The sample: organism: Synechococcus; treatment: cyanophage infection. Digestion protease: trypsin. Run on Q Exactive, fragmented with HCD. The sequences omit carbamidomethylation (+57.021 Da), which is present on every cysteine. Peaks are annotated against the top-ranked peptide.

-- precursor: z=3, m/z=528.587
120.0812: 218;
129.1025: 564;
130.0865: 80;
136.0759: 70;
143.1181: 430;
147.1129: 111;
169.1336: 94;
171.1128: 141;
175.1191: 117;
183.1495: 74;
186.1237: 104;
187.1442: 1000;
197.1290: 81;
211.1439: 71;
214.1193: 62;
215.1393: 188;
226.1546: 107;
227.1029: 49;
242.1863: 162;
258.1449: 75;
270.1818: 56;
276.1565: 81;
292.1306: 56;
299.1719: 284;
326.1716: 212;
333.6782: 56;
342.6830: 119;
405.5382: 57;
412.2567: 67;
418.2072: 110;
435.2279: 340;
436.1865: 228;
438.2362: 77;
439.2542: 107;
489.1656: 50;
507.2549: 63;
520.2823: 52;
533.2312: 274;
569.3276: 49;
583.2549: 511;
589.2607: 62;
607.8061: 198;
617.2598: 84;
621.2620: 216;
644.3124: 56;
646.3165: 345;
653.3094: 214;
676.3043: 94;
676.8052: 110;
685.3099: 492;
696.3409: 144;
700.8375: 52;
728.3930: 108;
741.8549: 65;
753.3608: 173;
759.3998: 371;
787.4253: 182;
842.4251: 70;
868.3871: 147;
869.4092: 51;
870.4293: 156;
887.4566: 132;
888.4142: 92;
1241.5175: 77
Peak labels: Imm-F = 120.0812 | y1-H2O = 129.1025 | y1-NH3 = 130.0865 | y1 = 147.1129 | a2 = 187.1442 | b2-H2O = 197.1290 | b2 = 215.1393 | internal KP = 226.1546 | internal PE = 227.1029 | internal LK = 242.1863 | y2-H2O = 258.1449 | y2 = 276.1565 | y4++ = 292.1306 | y3 = 436.1865 | internal PEM[+15.9949]D = 489.1656 | parent-CH4SO+++ = 507.2549 | b5 = 569.3276 | y4 = 583.2549 | y10-CH4SO++ = 589.2607 | y10++ = 621.2620 | y11-CH4SO++ = 653.3094 | y11-H2O++ = 676.3043 | y11-H2O++ iso1 = 676.8052 | y11++ = 685.3099 | y5 = 696.3409 | y12++ = 741.8549 | y6 = 753.3608 | y7 = 868.3871 | b8 = 888.4142 | y10 = 1241.5175
Possible sequences:
1. TLKPEM[+15.9949]DGLFCEK - 0.99
Modified residues: oxidation on M6 | Monoisotopic mass: 1582.7371 Da | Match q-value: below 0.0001 | Neutral mass: 1582.739 Da | Order not shown by the fragments: P4-E5
Probably mixed in: GIQLIDQDR/2 at m/z 529.29, with b2 = 171.1128 | y1 = 175.1191 | b3 = 299.1719 | b4 = 412.2567 | y3 = 418.2072 | y4 = 533.2312 | y5 = 646.3165 | y6 = 759.3998 | y7 = 887.4566